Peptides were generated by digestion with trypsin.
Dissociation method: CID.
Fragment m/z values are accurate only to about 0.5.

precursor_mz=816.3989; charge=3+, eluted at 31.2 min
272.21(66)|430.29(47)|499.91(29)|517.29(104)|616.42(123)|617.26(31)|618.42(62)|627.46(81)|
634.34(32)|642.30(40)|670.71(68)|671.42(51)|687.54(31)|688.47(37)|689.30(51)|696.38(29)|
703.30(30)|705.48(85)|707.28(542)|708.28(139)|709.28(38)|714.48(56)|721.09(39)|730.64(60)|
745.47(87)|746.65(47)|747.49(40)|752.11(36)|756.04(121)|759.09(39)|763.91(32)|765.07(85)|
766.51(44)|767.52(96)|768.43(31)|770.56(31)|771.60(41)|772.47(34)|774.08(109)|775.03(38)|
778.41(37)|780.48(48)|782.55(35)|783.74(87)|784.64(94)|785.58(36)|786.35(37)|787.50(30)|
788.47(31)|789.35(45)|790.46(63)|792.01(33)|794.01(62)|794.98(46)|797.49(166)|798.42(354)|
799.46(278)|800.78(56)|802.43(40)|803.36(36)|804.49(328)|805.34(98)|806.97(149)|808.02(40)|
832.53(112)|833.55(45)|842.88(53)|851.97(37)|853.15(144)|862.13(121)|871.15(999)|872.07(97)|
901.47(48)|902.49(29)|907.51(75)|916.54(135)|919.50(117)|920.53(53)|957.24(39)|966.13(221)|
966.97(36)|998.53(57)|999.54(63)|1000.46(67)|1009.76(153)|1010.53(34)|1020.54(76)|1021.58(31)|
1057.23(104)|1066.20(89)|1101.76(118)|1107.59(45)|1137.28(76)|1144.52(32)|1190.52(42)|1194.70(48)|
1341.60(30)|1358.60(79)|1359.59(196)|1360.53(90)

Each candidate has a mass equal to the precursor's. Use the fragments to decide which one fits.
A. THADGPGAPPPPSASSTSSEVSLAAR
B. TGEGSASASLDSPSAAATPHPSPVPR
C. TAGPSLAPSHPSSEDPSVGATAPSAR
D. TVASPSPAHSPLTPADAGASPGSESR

Best fit: A
How many b and y ions match? 28 for A, 4 for B, 12 for C and 8 for D.

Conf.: 99%
Annotation:
m/z 430.29: y4
m/z 517.29: y5
m/z 616.42: y6
m/z 617.26: y6 isotope
m/z 627.46: b14++
m/z 689.30: b8-H2O
m/z 705.48: b16-H2O++
m/z 707.28: b8
m/z 708.28: b8 isotope
m/z 714.48: b16++
m/z 745.47: y7
m/z 746.65: y7 isotope
m/z 756.04: b17-H2O++
m/z 765.07: b17++ or y16-H2O++
m/z 774.08: y16++
m/z 786.35: b9-H2O
m/z 804.49: b9
m/z 805.34: b9 isotope
m/z 832.53: y8
m/z 833.55: y8 isotope
m/z 851.97: b19++
m/z 862.13: y18-H2O++
m/z 871.15: y18++
m/z 916.54: b20++
m/z 919.50: y9
m/z 920.53: y9 isotope
m/z 966.13: b21++
m/z 998.53: b11
m/z 1009.76: b22++
m/z 1020.54: y10
m/z 1021.58: y10 isotope
m/z 1057.23: b23-H2O++
m/z 1066.20: b23++
m/z 1101.76: b24++
m/z 1107.59: y11
m/z 1194.70: y12